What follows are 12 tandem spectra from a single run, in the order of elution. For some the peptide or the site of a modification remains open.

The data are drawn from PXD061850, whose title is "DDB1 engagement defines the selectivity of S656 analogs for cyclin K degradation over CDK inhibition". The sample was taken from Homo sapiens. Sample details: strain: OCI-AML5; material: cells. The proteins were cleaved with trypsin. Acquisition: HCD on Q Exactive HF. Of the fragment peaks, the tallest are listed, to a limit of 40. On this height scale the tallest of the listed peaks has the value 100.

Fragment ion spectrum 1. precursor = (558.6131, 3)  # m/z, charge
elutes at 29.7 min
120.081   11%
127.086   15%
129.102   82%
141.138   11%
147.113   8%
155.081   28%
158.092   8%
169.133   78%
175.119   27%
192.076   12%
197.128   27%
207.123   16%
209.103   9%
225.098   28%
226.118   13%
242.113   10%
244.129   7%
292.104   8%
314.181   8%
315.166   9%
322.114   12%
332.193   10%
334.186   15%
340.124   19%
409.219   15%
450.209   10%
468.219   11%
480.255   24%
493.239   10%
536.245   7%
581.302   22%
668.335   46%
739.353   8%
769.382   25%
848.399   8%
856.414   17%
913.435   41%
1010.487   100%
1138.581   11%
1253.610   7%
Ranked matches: {"(+26)-VAHSDKPGSTSTASFR": "high, 90%"}
Modifications: an acetaldehyde adduct on the N-terminus | Cleavages seen: 13 of 15 | From protein: Vesicle-associated membrane protein-associated protein A (VAPA, Q9P0L0) | Order not shown by the fragments: V1-A2, S14-F15
Annotation: imm F = 120.081 | internal-PG-CO = 127.086 | internal-PG = 155.081 | y1-NH3+ = 158.092 | a2+ = 169.133 | y1+ = 175.119 | b2+ = 197.128 | internal-AH = 209.103 | internal-HS = 225.098 | internal-PGS = 242.113 | internal-DK = 244.129 | internal-HSD-H2O = 322.114 | b3+ = 334.186 | internal-HSD = 340.124 | y3+ = 409.219 | internal-HSDK = 468.219 | y4+ = 480.255 | y14+++ = 493.239 | b5+ = 536.245 | y5+ = 581.302 | y6+ = 668.335 | y14++ = 739.353 | y7+ = 769.382 | y8+ = 856.414 | y9+ = 913.435 | y10+ = 1010.487 | y11+ = 1138.581 | y12+ = 1253.610

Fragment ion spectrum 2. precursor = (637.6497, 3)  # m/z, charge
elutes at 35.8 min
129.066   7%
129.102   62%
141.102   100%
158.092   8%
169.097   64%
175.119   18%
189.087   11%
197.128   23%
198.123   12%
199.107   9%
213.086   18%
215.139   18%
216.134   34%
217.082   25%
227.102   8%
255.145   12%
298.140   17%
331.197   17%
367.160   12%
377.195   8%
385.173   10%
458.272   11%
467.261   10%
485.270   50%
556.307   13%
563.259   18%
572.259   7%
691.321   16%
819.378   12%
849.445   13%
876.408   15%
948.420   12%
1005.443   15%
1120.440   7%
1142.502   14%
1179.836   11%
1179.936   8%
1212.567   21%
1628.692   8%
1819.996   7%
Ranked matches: {"(+26)-AAESVSKPDVSEEAPGPSK": "low, 40%", "something else": "low, 60%"}
Annotation: y1-H2O+ = 129.102 | a2+ = 141.102 | b2+ = 169.097 | internal-ES-CO = 189.087 | internal-PD = 213.086 | y2-H2O+ = 216.134 | internal-ES = 217.082 | b3+ = 298.140 | y3+ = 331.197 | b4-H2O+ = 367.160 | b4+ = 385.173 | y5-H2O+ = 467.261 | y5+ = 485.270 | y6+ = 556.307 | y12+ = 1212.567

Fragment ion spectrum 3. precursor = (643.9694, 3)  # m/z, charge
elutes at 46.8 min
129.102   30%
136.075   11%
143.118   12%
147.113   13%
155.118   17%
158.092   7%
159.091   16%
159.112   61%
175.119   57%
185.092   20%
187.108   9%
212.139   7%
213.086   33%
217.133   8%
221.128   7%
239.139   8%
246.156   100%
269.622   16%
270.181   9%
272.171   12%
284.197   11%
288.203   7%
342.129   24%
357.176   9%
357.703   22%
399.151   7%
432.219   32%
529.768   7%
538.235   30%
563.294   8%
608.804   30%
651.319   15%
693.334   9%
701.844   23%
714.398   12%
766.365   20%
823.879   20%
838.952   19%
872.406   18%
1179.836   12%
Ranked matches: {"SVPDEWGTTQDGQTRPR": "high, 90%"}
Modifications: none | Cleavages seen: 9 of 16 | From protein: SEC23-interacting protein (SEC23IP, Q9Y6Y8) | Order not shown by the fragments: S1-V2, G7-T8, T9-D11, G12-R15
Annotation: y1-NH3+ = 158.092 | imm W = 159.091 | a2+ = 159.112 | y1+ = 175.119 | internal-PD-CO = 185.092 | b2+ = 187.108 | internal-PD = 213.086 | y2+ = 272.171 | internal-PDE = 342.129 | y6++ = 357.703 | y9++ = 529.768 | y11++ = 608.804 | y12-NH3++ = 693.334 | y12++ = 701.844 | y6+ = 714.398 | y13++ = 766.365 | y14++ = 823.879 | y15++ = 872.406

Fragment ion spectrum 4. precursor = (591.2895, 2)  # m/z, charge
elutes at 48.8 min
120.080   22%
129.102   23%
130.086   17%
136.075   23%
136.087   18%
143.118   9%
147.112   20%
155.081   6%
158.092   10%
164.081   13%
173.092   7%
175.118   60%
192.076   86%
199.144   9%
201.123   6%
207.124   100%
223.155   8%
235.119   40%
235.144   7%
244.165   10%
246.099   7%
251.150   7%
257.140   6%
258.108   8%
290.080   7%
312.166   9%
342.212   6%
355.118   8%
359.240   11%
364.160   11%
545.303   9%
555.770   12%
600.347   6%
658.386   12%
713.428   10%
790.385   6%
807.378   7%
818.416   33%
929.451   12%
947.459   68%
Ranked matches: {"(+26)-AHEC(cam)LGEALR": "low, 55%", "something else": "low, 45%"}
Annotation: y1-NH3+ = 158.092 | y1+ = 175.118 | a2+ = 207.124 | b2+ = 235.119 | internal-GEA = 258.108 | internal-EC(cam) = 290.080 | y3-NH3+ = 342.212 | y3+ = 359.240 | b3+ = 364.160 | y5+ = 545.303 | y6+ = 658.386 | y7+ = 818.416 | y8-H2O+ = 929.451 | y8+ = 947.459

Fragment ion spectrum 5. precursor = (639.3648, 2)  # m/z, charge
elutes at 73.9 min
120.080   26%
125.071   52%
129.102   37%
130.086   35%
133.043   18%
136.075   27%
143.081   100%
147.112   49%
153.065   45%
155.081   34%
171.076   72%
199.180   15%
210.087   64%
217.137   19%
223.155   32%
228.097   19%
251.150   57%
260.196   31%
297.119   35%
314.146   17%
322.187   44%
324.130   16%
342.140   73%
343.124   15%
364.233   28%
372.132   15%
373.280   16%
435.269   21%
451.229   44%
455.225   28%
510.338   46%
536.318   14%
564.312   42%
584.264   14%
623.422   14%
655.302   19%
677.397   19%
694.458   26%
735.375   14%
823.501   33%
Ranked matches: {"(+26)-GSGNLEAIHIIK": "high, 90%"}
Modifications: an acetaldehyde adduct on the N-terminus | Cleavages seen: 10 of 11 | From protein: T-complex protein 1 subunit beta (CCT2, P78371) | Order not shown by the fragments: G1-S2
Annotation: y1-H2O+ = 129.102 | y1-NH3+ = 130.086 | a2+ = 143.081 | y1+ = 147.112 | b2-H2O+ = 153.065 | b2+ = 171.076 | b3-H2O+ = 210.087 | internal-IH-CO = 223.155 | b3+ = 228.097 | internal-IH = 251.150 | y2+ = 260.196 | a4+ = 314.146 | internal-AIH = 322.187 | b4-H2O+ = 324.130 | b4+ = 342.140 | internal-IHI = 364.233 | y3+ = 373.280 | internal-AIHI = 435.269 | internal-EAIH = 451.229 | b5+ = 455.225 | y4+ = 510.338 | b6+ = 584.264 | y5+ = 623.422 | b7+ = 655.302 | y6+ = 694.458 | y7+ = 823.501

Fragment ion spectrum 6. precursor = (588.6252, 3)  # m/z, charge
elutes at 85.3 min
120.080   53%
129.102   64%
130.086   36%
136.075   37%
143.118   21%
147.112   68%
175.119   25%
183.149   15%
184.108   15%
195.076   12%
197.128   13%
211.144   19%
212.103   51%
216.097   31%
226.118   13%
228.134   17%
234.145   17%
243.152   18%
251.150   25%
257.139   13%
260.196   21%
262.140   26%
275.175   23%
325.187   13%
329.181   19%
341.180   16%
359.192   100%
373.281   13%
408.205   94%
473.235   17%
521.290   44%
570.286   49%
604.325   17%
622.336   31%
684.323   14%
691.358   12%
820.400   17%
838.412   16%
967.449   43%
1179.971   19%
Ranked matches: {"(+26)-LMHLTSEELNPNPDK": "high, 90%"}
Modifications: an acetaldehyde adduct on the N-terminus | Cleavages seen: 11 of 14 | From protein: NudC domain-containing protein 1 (NUDCD1, Q96RS6) | Order not shown by the fragments: L1-H3, S6-E7
Annotation: y1-H2O+ = 129.102 | y1-NH3+ = 130.086 | y1+ = 147.112 | internal-NP-CO = 184.108 | internal-NP = 212.103 | internal-LN = 228.134 | a2+ = 243.152 | internal-HL = 251.150 | y2+ = 262.140 | internal-LNP = 325.187 | y3-H2O+ = 341.180 | y3+ = 359.192 | b3+ = 408.205 | y4+ = 473.235 | b4+ = 521.290 | y5+ = 570.286 | b5-H2O+ = 604.325 | b5+ = 622.336 | y6+ = 684.323 | b6-H2O+ = 691.358 | b7-H2O+ = 820.400 | b7+ = 838.412 | b8+ = 967.449

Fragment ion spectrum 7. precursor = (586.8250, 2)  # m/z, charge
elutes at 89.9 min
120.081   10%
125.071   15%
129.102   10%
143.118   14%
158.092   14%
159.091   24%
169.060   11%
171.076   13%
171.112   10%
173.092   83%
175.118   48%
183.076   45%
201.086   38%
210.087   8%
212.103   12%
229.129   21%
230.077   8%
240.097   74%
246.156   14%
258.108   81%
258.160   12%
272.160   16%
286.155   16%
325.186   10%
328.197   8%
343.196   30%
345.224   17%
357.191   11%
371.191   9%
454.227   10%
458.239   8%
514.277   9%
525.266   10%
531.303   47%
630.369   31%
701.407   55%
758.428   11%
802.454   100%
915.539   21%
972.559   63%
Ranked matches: {"(+26)-SSGLTAVWVAR": "high, 90%"}
Modifications: an acetaldehyde adduct on the N-terminus | Cleavages seen: 9 of 10 | From protein: Coatomer subunit alpha (COPA, P53621) | Order not shown by the fragments: S1-S2
Annotation: internal-GL-CO = 143.118 | y1-NH3+ = 158.092 | imm W = 159.091 | internal-GL = 171.112 | a2+ = 173.092 | y1+ = 175.118 | b2-H2O+ = 183.076 | b2+ = 201.086 | y2-NH3+ = 229.129 | b3-H2O+ = 240.097 | y2+ = 246.156 | b3+ = 258.108 | internal-VW-CO = 258.160 | internal-GLT = 272.160 | internal-VW = 286.155 | y3-NH3+ = 328.197 | a4+ = 343.196 | y3+ = 345.224 | internal-AVW = 357.191 | b4+ = 371.191 | b5-H2O+ = 454.227 | internal-TAVW = 458.239 | y4-NH3+ = 514.277 | b6-H2O+ = 525.266 | y4+ = 531.303 | y5+ = 630.369 | y6+ = 701.407 | y7+ = 802.454 | y8+ = 915.539 | y9+ = 972.559

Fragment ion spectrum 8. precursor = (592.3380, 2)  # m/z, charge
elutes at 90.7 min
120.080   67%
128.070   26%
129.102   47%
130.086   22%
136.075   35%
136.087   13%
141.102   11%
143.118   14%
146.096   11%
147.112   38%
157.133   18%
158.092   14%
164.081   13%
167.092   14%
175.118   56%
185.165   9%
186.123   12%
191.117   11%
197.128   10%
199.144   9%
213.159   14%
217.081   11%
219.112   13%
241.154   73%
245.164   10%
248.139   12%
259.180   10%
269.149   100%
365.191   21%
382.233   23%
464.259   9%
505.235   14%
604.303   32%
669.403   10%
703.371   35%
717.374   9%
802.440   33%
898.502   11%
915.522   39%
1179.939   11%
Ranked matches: {"(+26)-IEIVVVGTGDR": "moderate, 80%", "something else": "very low, 20%"}
Annotation: y1-NH3+ = 158.092 | y1+ = 175.118 | internal-IV-CO = 185.165 | internal-VV = 199.144 | internal-IV = 213.159 | a2+ = 241.154 | b2+ = 269.149 | b3+ = 382.233 | y5+ = 505.235 | y6+ = 604.303 | y7+ = 703.371 | y8+ = 802.440 | y9-NH3+ = 898.502 | y9+ = 915.522

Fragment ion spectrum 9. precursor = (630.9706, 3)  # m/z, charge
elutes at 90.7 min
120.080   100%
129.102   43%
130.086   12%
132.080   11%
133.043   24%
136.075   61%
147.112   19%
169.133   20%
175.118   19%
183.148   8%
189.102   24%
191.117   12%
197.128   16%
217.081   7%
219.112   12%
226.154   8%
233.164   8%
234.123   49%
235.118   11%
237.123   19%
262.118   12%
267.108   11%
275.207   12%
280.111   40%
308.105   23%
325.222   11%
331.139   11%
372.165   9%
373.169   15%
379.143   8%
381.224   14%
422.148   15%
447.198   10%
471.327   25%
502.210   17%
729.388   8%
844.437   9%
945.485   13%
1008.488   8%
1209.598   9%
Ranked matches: {"(cam)-GFC(cam)FITYTDEEPVKK": "moderate, 70%", "something else": "very low, 30%"}
Annotation: imm F = 120.080 | y1-H2O+ = 129.102 | y1-NH3+ = 130.086 | imm C(cam) = 133.043 | imm Y = 136.075 | y1+ = 147.112 | internal-PV-CO = 169.133 | internal-PV = 197.128 | internal-TD = 217.081 | a2+ = 234.123 | b2+ = 262.118 | y2+ = 275.207 | internal-FC(cam)-CO = 280.111 | internal-FC(cam) = 308.105 | internal-PVK = 325.222 | b3+ = 422.148 | y4+ = 471.327 | y7+ = 844.437 | y8+ = 945.485 | y10+ = 1209.598

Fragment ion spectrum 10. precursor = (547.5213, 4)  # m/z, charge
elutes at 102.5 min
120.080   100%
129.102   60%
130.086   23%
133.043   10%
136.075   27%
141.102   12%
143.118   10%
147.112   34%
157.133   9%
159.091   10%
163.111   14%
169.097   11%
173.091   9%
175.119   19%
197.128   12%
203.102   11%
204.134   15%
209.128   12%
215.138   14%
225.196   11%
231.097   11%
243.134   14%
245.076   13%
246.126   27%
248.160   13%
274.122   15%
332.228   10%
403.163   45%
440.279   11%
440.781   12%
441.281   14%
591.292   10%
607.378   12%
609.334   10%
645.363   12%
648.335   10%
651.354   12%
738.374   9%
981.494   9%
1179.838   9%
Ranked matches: {"C(cam)LELFTELAEDKENYK(cam)K": "moderate, 75%", "something else": "very low, 25%"}
Annotation: imm F = 120.080 | y1-H2O+ = 129.102 | y1-NH3+ = 130.086 | a1+ = 133.043 | imm Y = 136.075 | y1+ = 147.112 | internal-TE-CO = 203.102 | internal-LE-CO = 215.138 | internal-TE = 231.097 | internal-LE = 243.134 | internal-ED = 245.076 | a2+ = 246.126 | b2+ = 274.122 | y2+ = 332.228 | b3+ = 403.163 | y9++ = 591.292 | y4+ = 609.334 | y5+ = 738.374 | y7+ = 981.494

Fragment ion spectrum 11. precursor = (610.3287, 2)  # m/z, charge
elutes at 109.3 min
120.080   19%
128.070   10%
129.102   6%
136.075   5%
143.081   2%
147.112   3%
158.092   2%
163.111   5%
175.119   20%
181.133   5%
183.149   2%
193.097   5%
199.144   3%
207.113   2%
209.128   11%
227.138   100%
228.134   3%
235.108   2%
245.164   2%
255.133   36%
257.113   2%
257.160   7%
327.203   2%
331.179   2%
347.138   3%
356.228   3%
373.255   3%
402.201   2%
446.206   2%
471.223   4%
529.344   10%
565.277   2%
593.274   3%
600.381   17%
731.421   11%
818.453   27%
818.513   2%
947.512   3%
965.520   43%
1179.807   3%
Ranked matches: {"(+26)-EVFSMAGVVVR": "high, 85%", "something else": "very low, 15%"}
Modifications: an acetaldehyde adduct on the N-terminus | Cleavages seen: 7 of 10 | From protein: Heterogeneous nuclear ribonucleoprotein M (HNRNPM, P52272) | Order not shown by the fragments: E1-V2, G7-V8
Annotation: imm F = 120.080 | a1+ = 128.070 | y1-NH3+ = 158.092 | y1+ = 175.119 | internal-VV = 199.144 | internal-FS-CO = 207.113 | a2+ = 227.138 | internal-AGV = 228.134 | internal-FS = 235.108 | b2+ = 255.133 | y2-NH3+ = 257.160 | internal-AGVV = 327.203 | internal-SMAG = 347.138 | y3-NH3+ = 356.228 | y3+ = 373.255 | b3+ = 402.201 | b4-H2O+ = 471.223 | y5+ = 529.344 | y6+ = 600.381 | y7+ = 731.421 | y8+ = 818.453 | y9-H2O+ = 947.512 | y9+ = 965.520

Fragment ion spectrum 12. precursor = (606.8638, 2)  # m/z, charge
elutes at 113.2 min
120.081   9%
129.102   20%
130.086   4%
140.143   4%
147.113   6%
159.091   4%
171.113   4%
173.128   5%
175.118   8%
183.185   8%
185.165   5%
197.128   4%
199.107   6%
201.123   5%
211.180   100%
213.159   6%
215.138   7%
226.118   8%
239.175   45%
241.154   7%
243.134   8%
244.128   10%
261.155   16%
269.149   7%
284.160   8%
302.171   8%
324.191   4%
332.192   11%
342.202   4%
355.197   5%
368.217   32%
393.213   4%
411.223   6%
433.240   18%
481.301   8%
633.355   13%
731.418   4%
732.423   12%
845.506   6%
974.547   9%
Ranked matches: {"(+26)-VLELVSITANK": "high, 85%", "something else": "very low, 15%"}
Modifications: an acetaldehyde adduct on the N-terminus | Cleavages seen: 8 of 10 | From protein: Serine hydroxymethyltransferase, mitochondrial (SHMT2, P34897) | Order not shown by the fragments: V1-L2, S6-I7
Annotation: y1-H2O+ = 129.102 | y1-NH3+ = 130.086 | y1+ = 147.113 | internal-SI-CO = 173.128 | internal-LV-CO = 185.165 | internal-IT-H2O = 197.128 | internal-SI = 201.123 | a2+ = 211.180 | internal-LV = 213.159 | internal-IT = 215.138 | b2+ = 239.175 | internal-LE = 243.134 | y2-NH3+ = 244.128 | y2+ = 261.155 | internal-SIT-H2O = 284.160 | internal-SIT = 302.171 | internal-ELV-H2O = 324.191 | y3+ = 332.192 | internal-ELV = 342.202 | b3+ = 368.217 | y4+ = 433.240 | b4+ = 481.301 | y6+ = 633.355 | y7+ = 732.423 | y8+ = 845.506 | y9+ = 974.547